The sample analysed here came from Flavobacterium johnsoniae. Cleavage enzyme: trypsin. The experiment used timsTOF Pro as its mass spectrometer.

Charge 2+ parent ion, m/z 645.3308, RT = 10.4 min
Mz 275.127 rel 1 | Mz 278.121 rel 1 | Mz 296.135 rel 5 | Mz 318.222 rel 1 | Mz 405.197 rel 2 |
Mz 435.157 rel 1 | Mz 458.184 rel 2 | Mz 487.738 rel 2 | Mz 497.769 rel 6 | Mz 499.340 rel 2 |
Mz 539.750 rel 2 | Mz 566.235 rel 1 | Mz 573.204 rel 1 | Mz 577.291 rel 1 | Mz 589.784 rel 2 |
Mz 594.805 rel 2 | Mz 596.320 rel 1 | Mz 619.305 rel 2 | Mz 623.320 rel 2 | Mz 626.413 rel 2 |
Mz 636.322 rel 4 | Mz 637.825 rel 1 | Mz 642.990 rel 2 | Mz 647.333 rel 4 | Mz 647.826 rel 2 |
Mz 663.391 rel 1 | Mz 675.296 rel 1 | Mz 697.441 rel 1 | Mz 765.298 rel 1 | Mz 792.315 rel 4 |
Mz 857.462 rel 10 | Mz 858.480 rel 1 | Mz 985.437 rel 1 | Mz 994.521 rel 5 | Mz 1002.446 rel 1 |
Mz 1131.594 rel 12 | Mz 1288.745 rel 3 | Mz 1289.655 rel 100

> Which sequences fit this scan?
TGHHC(cam)AQPILR (very strong)

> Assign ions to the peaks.
b3-H2O at 278.121 | b3 at 296.135 | internal-HHC(cam) at 435.157 | y8^2+ at 497.769 | y10^2+ at 594.805 | prec-H2O^2+ at 636.322 | y6 at 697.441 | b7 at 792.315 | y7 at 857.462 | b9-NH3 at 985.437 | y8 at 994.521 | b9 at 1002.446 | y9 at 1131.594 | prec at 1289.655

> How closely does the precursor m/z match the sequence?
m/z (calc) = 645.3302; error = +0.9 ppm.

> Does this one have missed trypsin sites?
The peptide contains none.

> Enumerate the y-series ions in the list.
y6, y7, y8, y9 and y10.

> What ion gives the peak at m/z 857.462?
The peak at m/z 857.462 is the ion y7, which here means the last 7 residues (CAQPILR), charge 1+.